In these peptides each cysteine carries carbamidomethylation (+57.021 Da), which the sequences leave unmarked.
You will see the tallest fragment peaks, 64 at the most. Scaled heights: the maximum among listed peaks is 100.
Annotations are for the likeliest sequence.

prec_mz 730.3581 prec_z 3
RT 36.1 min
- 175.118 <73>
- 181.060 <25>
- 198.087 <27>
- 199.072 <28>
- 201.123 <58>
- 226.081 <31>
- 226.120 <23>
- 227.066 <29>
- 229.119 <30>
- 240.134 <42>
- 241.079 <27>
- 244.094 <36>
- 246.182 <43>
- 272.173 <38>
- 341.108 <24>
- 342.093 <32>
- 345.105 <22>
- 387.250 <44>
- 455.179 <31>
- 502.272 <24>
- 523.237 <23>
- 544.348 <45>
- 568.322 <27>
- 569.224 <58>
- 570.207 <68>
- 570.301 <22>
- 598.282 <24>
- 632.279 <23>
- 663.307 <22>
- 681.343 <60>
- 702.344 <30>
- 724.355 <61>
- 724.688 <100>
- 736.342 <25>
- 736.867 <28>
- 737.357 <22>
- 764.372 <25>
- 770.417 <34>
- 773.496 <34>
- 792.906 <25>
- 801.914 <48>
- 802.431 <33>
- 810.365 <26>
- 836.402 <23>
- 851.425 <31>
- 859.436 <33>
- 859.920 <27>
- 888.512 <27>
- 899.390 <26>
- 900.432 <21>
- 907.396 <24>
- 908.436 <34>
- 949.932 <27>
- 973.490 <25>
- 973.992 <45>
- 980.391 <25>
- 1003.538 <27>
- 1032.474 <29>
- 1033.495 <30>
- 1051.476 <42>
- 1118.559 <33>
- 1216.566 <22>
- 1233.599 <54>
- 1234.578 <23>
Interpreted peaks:
m/z 246.182: y2 +VK
m/z 544.348: y5 +NAL
m/z 773.496: y7 +TK
m/z 387.250: y7^2
m/z 888.512: y8 +D
m/z 1003.538: y9 +D
m/z 502.272: y9^2
m/z 1118.559: y10 +D
m/z 1233.599: y11 +D
m/z 681.343: y12^2 +K
m/z 801.914: y14^2 +LQ
m/z 859.436: y15^2 +D
m/z 973.490: y17^2 +DL
m/z 244.094: b2 +QD
m/z 1216.566: y11-17
m/z 736.867: y13-17^2
m/z 792.906: y14-18^2
m/z 226.081: b2-18
m/z 227.066: b2-17
m/z 341.108: b3-18
m/z 342.093: b3-17
m/z 455.179: b4-17
m/z 569.224: b5-18
m/z 570.207: b5-17
m/z 810.365: b7-18
m/z 907.396: b16-17^2
m/z 724.355: p-18^3
m/z 724.688: p-17^3
m/z 201.123: int. DL-28
m/z 229.119: int. DL
m/z 973.992: y17^2 isotope
Possible identities:
1. QDDLDLQKDDDDTKNALVK (confident)
Modified residues: none; Elemental formula: C90H149N25O38; Error: +1.3 ppm; Matched intensity: 56%; Bond coverage: 11 of 18; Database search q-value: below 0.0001; Protein match: Telomeric repeat-binding factor 2-interacting protein 1 (Terf2ip, Q91VL8); Residues the ladder does not order: Q1-D2, D3-L4, L6-Q7, T13-K14, N15-L17, V18-K19

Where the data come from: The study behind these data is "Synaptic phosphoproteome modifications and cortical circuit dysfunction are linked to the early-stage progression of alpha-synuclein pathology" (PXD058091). The sample comes from Mus musculus. Experimental condition: strain: C57; material: sensorimotor cortex homogenate; treatment: alpha-synuclein preformed fibrils; time: 3 months post-injection; extract: phosphopeptide enrichment (PolyMAC). The peptides result from digestion with trypsin. MS2 spectra: HCD, acquired on Orbitrap Fusion Lumos.